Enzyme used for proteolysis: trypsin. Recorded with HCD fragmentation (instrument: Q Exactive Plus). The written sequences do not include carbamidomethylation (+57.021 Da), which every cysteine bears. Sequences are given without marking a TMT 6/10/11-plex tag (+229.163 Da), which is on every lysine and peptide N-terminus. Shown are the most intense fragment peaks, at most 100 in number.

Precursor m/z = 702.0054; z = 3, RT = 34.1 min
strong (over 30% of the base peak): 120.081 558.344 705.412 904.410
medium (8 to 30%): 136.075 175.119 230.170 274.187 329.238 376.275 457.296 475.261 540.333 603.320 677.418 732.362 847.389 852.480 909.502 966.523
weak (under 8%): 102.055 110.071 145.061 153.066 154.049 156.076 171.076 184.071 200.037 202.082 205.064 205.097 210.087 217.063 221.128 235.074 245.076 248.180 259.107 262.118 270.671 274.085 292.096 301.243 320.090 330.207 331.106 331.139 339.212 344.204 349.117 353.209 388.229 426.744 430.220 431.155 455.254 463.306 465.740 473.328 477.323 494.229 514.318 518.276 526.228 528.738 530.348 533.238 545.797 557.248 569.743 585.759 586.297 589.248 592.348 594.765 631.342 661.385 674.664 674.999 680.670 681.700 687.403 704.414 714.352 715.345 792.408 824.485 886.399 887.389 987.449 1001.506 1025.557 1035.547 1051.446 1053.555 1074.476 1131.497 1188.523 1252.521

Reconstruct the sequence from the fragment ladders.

A neutral mass of 2102.994 Da follows from the precursor at m/z 702.0054 with charge 3+.

The y ladder begins at 19.018 (water plus a proton) and is read from the C-terminus:
y1 175.119: +156.101 = R
y2 274.187: +99.068 = V
y3 388.229: +114.042 = N
y4 475.261: +87.032 = S
y5 603.320: +128.059 = Q
y6 732.362: +129.042 = E
y7 847.389: +115.027 = D
y8 904.410: +57.021 = G
y9 1051.446: +147.036 = M(+15.99)
y? 1252.521: +201.075 = a gap consistent with N + S
From the final y ion to the whole peptide (MH+): 851.48 = a stretch that the mass alone does not identify

Take a proton (1.007) as the start and read the b series from the N-terminus:
b1 329.238: +328.231 = V with the terminal +229.16
b2 457.296: +128.058 = Q
b3 558.344: +101.048 = T
b4 705.412: +147.068 = F
b5 852.480: +147.068 = F
b6 909.502: +57.022 = G
b7 966.523: +57.021 = G
b8 1053.555: +87.032 = S

The match is the peptide VQTFFGGSM[+15.9949]GDEQSNVR. Its calculated mass is 2102.989 Da.

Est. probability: 0.99
Matched peaks: [(175.119, "y1"), (274.187, "y2"), (388.229, "y3"), (475.261, "y4"), (603.320, "y5"), (732.362, "y6"), (847.389, "y7"), (904.410, "y8"), (1051.446, "y9"), (526.228, "y9++"), (569.743, "y10++"), (1252.521, "y12"), (329.238, "b1"), (457.296, "b2"), (558.344, "b3"), (705.412, "b4"), (852.480, "b5"), (909.502, "b6"), (966.523, "b7"), (1053.555, "b8"), (586.297, "y5-NH3"), (714.352, "y6-H2O"), (886.399, "y8-H2O"), (887.389, "y8-NH3"), (987.449, "y9-CH4SO"), (494.229, "y9-CH4SO++"), (1074.476, "y10-CH4SO"), (1131.497, "y11-CH4SO"), (589.248, "y11-H2O++"), (1188.523, "y12-CH4SO"), (540.333, "b3-H2O"), (687.403, "b4-H2O"), (1035.547, "b8-H2O"), (301.243, "a1"), (530.348, "a3"), (677.418, "a4"), (824.485, "a5"), (1025.557, "a8"), (680.670, "p-CH4SO+++"), (145.061, "GS internal"), (184.071, "SN-H2O internal"), (202.082, "SN internal"), (205.064, "M[+15.9949]G internal"), (205.097, "FG internal"), (217.063, "SM[+15.9949]-H2O internal"), (235.074, "SM[+15.9949] internal"), (245.076, "DE internal"), (262.118, "FGG internal"), (274.085, "GSM[+15.9949]-H2O internal"), (292.096, "GSM[+15.9949] internal"), (320.090, "M[+15.9949]GD internal"), (349.117, "GGSM[+15.9949] internal"), (102.055, "Imm-E"), (120.081, "Imm-F"), (230.170, "whole tag")]